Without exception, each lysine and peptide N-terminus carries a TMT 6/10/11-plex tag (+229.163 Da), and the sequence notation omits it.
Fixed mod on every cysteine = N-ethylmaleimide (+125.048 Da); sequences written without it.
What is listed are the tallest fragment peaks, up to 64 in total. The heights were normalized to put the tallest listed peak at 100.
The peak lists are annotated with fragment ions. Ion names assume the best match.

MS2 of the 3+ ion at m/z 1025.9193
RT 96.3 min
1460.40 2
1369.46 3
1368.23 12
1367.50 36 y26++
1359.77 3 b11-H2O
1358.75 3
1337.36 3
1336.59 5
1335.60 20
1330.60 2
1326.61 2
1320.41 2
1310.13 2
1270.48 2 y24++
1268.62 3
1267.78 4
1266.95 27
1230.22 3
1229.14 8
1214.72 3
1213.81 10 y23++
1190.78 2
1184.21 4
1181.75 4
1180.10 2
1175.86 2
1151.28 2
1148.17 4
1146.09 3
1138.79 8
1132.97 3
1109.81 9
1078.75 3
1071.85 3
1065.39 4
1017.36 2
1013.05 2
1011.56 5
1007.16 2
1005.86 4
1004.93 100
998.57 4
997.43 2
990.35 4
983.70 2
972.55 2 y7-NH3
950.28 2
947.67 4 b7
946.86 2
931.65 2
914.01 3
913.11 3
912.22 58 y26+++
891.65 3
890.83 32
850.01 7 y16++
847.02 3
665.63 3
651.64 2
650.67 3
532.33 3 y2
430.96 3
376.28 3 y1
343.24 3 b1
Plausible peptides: {"LPPLPVTPGM[+15.9949]EGAGVVVAVGEGVGDRK": "90%"}
Elemental formula: C131[13C]8H233N33[15N]2O40S
Intensity explained: 28%
Bond coverage: 7 of 26
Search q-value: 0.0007
Protein match: Synaptic vesicle membrane protein VAT-1 homolog (Vat1, Q62465)
Position in protein: 116-142

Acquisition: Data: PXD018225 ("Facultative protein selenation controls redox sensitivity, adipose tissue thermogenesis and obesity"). Sample source (organism): Mus musculus. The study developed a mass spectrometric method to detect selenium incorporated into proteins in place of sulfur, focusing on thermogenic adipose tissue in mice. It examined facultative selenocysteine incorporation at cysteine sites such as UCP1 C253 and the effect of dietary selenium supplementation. Proteolysis: trypsin. How were the spectra acquired? On LTQ Orbitrap Velos, using CID. The fragment scans are low resolution (about ±0.5 m/z).